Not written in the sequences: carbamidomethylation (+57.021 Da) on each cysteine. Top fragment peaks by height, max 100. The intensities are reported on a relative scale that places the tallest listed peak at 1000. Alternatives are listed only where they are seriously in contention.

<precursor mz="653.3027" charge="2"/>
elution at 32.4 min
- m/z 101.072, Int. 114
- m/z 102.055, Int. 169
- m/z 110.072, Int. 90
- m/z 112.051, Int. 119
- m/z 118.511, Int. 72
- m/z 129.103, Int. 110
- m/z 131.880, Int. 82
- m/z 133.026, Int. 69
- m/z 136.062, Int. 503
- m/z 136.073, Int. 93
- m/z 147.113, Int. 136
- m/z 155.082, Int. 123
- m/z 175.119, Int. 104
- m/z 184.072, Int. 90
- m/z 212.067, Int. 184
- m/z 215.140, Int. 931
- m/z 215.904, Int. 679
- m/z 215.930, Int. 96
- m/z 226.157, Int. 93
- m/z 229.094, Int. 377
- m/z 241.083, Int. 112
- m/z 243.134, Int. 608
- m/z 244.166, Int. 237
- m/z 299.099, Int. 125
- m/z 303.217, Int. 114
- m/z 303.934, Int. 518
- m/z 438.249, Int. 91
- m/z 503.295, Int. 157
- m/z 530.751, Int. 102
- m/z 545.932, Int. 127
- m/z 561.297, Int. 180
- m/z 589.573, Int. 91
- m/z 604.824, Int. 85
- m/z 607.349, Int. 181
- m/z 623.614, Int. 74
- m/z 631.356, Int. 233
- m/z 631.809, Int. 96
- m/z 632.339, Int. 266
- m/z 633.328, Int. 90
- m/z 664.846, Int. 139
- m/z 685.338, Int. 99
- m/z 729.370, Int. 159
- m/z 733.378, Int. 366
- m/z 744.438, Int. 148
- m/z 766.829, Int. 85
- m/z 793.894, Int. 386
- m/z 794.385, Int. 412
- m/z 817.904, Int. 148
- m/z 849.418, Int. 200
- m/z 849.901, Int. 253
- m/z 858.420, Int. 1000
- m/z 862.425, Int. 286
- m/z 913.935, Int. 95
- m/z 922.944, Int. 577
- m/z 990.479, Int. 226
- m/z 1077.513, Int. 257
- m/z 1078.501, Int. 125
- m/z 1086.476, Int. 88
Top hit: NNSQETASDIAR 90%
Elemental formula: C50H84N18O23 | Matched intensity: 22% | Bond coverage: 7 of 11 | From protein: Ankyrin repeat domain-containing protein 49 (Ankrd49, Q8VE42)
Fragment assignments:
b2 229.094
y7 733.378
y8 862.425
y6 632.339
y10 1077.513
y9 990.479
b2-NH3 212.067
y5 561.297
imm(E) 102.055
b3-NH3 299.099
imm(Q) 101.072
y1 175.119
y10-NH3++ 530.751

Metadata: Taxon: Mus musculus. Conditions of this sample: genotype: wild type; health: healthy. Protease: trypsin. Instrument: Q Exactive HF-X, HCD.